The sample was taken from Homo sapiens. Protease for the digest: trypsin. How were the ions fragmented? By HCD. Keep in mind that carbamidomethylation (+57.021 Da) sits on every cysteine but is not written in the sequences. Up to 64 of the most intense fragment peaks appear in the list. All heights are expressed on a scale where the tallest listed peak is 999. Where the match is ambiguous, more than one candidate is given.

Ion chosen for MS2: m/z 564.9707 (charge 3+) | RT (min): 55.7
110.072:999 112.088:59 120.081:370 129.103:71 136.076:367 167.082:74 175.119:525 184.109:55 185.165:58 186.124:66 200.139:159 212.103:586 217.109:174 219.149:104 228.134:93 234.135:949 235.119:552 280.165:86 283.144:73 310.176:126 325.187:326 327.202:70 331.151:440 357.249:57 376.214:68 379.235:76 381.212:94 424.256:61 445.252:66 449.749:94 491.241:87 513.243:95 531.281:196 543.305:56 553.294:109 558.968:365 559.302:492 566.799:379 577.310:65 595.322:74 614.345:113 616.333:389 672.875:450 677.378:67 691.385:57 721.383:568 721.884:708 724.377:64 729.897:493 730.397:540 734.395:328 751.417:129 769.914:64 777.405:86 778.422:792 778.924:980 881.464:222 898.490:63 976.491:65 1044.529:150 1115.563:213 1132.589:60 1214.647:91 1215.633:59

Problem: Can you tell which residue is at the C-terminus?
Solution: It is arginine (R).

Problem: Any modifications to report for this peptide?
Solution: Nope.

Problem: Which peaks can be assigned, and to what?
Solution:
immonium H 110.072
immonium R-NH3 112.088
immonium F 120.081
immonium Y 136.076
y1+ 175.119
PN-CO internal 184.109
NI-CO internal 200.139
PN internal 212.103
b2-H2O+ 217.109
NI internal 228.134
b2+ 235.119
PNI internal 325.187
NIV internal 327.202
b3-H2O+ 331.151
y6++ 376.214
PNIV internal 424.256
y7++ 449.749
y8++ 531.281
b5-H2O+ 543.305
precursor-H2O+++ 558.968
precursor-H2O+++ isotope 559.302
y9++ 566.799
b6-H2O+ 614.345
y10++ 616.333
y11++ 672.875
y5-NH3+ 677.378
y12-NH3++ 721.383
y12-NH3++ isotope 721.884
y12++ 729.897
y12++ isotope 730.397
y6-NH3+ 734.395
y6+ 751.417
y13-NH3++ 769.914
b7-H2O+ 777.405
y13++ 778.422
y13++ isotope 778.924
y7-NH3+ 881.464
y7+ 898.490
y8-NH3+ 1044.529
y9-NH3+ 1115.563
y9+ 1132.589

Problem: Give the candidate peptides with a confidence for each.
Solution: HPNIVAYFGSYLRR, almost certain, 99%

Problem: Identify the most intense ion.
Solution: m/z 110.072 = immonium H; the immonium ion of histidine.

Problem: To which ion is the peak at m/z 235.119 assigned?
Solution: The peak at m/z 235.119 is the ion b2+, which here means the first 2 residues (HP), charge 1+.

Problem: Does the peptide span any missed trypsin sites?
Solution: 1, on the C-terminal side of R13.